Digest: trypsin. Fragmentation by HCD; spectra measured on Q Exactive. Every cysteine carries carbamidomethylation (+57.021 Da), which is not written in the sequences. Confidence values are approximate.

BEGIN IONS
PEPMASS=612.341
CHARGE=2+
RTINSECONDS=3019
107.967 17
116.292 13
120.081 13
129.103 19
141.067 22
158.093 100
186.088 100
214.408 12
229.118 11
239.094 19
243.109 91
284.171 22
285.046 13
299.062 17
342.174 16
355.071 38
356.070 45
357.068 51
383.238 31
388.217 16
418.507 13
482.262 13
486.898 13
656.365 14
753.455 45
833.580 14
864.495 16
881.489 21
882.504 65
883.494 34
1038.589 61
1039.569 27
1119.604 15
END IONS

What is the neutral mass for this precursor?
1222.667 Da, obtained as 2 × (m/z − 1.00728).

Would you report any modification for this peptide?
Yes, it has a heavy SILAC label on K12.

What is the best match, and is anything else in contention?
#1 NAGVEGSLIVEK(+8) (confidence 0.99)

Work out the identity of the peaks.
{"284.171": "y2", "383.238": "y3", "753.455": "y7", "882.504": "y8", "1038.589": "y10", "186.088": "b2", "243.109": "b3", "342.174": "b4", "864.495": "y8-H2O", "158.093": "a2", "229.118": "internal VE"}